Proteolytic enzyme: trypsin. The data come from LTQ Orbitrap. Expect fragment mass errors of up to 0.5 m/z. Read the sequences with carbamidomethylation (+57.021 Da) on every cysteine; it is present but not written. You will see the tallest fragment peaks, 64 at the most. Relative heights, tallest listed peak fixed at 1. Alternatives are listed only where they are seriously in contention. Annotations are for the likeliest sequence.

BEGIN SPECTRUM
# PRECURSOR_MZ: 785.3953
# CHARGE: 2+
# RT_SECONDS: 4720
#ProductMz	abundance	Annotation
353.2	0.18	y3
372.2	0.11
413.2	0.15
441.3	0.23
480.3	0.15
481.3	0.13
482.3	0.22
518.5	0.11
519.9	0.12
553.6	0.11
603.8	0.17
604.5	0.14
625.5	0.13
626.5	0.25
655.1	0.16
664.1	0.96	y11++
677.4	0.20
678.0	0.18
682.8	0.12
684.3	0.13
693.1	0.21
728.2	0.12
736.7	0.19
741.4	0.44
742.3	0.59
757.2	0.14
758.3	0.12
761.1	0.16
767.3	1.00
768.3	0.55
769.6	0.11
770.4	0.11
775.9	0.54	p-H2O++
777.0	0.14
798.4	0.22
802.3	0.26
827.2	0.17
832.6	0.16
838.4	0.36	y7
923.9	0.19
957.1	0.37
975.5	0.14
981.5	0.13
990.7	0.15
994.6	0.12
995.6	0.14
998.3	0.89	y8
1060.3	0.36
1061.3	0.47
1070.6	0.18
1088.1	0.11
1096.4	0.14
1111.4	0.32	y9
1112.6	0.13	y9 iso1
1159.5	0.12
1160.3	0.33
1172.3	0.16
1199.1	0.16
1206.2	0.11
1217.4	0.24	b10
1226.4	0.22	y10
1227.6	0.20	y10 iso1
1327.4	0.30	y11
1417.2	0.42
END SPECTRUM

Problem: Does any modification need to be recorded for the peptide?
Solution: Yes (a heavy SILAC label on K13).

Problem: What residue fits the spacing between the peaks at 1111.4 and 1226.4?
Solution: A difference of 115.0 is observed; it matches aspartate (D), residue mass 115.0.

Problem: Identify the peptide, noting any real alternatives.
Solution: EITDLCNELESLK(+6.02) (0.99)